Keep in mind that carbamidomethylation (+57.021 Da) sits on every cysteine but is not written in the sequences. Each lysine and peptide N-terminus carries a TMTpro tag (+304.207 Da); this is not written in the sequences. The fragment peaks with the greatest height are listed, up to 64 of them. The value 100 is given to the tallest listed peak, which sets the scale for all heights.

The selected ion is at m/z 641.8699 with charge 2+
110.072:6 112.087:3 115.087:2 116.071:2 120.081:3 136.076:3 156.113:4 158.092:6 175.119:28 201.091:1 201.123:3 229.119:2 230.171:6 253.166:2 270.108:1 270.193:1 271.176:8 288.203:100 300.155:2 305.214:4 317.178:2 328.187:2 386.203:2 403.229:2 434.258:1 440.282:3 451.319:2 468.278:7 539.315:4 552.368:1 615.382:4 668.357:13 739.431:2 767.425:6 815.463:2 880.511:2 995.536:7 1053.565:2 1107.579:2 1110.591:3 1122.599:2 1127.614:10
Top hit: YAEVLDLR - confident
Calculated monoisotopic mass: 1281.7253 Da | Precursor error: -0.1 ppm | Matched intensity: 80% | Bond coverage: 7 of 7 | Protein: DNA-directed RNA polymerase I subunit RPA1 (POLR1A, O95602) | Residues: 1591-1598 | Precursor neutral mass: 1281.725 Da | Order taken from the database: none
Peak labels: y1 +R at 175.119, y2 +L at 288.203, y3 +D at 403.229, y5 +VL at 615.382, y7 +AE at 815.463, b1 +Y at 468.278, b2 +A at 539.315, b3 +E at 668.357, b4 +V at 767.425, b5 +L at 880.511, b6 +D at 995.536, y1-NH3 at 158.092, y2-H2O at 270.193, y2-NH3 at 271.176, y3-NH3 at 386.203, a1 at 440.282, a4 at 739.431, internal EV-CO at 201.123, internal EV at 229.119, internal AEV at 300.155, internal VLD at 328.187, imm R-NH3 at 112.087, imm Y at 136.076, intact tag at 305.214

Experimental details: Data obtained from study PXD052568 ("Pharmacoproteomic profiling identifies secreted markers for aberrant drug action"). Source species: Homo sapiens. Experimental condition: strain: HepaRG. Digestion enzyme: trypsin.